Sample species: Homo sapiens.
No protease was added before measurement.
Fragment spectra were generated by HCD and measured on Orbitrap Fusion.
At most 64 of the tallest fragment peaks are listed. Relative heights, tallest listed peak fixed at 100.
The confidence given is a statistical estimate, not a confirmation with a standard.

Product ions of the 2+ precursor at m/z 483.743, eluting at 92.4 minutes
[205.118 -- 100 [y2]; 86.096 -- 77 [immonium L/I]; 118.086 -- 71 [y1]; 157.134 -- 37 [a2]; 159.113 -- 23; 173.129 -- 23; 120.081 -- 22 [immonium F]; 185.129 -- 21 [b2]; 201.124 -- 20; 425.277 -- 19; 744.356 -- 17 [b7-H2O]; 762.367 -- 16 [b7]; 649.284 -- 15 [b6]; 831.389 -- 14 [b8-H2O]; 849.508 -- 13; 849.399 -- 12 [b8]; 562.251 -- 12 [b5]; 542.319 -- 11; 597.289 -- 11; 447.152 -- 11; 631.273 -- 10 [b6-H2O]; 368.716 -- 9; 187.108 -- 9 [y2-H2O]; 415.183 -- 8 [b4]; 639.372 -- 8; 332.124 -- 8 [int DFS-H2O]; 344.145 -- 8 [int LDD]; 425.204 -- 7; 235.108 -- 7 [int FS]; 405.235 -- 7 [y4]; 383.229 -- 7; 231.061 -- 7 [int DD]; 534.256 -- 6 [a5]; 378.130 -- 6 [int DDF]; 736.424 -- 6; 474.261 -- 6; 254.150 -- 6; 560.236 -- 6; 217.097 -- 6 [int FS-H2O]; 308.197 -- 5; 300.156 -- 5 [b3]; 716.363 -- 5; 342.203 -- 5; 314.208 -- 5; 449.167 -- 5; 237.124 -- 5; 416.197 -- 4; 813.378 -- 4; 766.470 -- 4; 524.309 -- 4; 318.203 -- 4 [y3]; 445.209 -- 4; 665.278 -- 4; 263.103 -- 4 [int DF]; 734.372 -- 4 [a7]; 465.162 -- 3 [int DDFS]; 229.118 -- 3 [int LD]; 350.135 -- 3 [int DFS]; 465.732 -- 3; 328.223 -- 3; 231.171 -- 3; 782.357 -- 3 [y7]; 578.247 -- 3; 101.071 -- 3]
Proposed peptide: ALDDFSISV
Posterior probability: 0.99
Chemical formula: C43H67N9O16 | Theoretical neutral mass: 965.4706 Da | Explained intensity: 67% | Backbone bonds with an ion: 7 of 8 | Protein: WD repeat-containing protein 36 (WDR36, Q8NI36) | Taxon: Homo sapiens | Precursor neutral mass: 965.471 Da | Residues whose order the peaks leave open: A1-L2
Probably co-isolated: TVILDPPLV (2+, m/z 483.80): b2 201.12, y2 231.17, b3 314.21, y3 328.22, y4 425.28, b5 542.32, b6 639.37, b7 736.42, y7 766.47, b8 849.51